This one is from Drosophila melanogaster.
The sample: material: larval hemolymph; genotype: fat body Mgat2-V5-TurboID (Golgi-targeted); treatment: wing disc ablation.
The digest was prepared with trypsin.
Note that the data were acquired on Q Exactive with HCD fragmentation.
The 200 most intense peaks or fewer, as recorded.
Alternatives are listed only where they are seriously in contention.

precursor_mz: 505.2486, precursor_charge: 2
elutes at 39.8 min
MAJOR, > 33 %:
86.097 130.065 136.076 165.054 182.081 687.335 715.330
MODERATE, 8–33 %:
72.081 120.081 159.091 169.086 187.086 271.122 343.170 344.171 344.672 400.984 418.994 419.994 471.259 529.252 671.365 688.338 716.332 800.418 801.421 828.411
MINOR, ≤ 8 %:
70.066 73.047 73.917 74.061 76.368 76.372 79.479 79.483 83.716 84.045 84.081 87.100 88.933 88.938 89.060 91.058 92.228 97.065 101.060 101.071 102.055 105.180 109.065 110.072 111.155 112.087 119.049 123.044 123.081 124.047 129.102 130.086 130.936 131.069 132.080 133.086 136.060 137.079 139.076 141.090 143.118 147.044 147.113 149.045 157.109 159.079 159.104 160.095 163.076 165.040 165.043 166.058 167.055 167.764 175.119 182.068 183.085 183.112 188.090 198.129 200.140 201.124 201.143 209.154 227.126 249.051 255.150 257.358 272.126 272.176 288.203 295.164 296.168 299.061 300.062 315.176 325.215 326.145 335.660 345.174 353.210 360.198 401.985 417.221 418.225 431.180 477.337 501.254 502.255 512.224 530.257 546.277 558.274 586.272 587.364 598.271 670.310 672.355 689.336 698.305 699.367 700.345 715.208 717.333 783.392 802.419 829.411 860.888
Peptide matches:
- RGEWWLY - 85%
Molecular formula: C50H64N12O11
Error: +0.9 ppm
Intensity explained: 54%
Bond coverage: 4 of 6
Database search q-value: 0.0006
Stretches of unproven order: R1-E3
Marked peaks: imm E-H2O at 84.045; imm L/I at 86.097; imm L/I 13C at 87.100; imm E at 102.055; imm R-NH3 at 112.087; imm Y at 136.076; imm Y 13C at 137.079; imm W at 159.091; imm W 13C at 160.095; y1 at 182.081; y1 13C at 183.085; y2 at 295.164; y2 13C at 296.168; a3 at 315.176; b3-NH3 at 326.145; b3 at 343.170; a4 at 501.254; a4 13C at 502.255; b4-NH3 at 512.224; b4 at 529.252; b4 13C at 530.257; a5 at 687.335; a5 13C at 688.338; a5 13C2 at 689.336; b5-NH3 at 698.305; b5 at 715.330; b5 13C at 716.332; b5 13C2 at 717.333; a6 at 800.418; a6 13C at 801.421; a6 13C2 at 802.419; b6 at 828.411; b6 13C at 829.411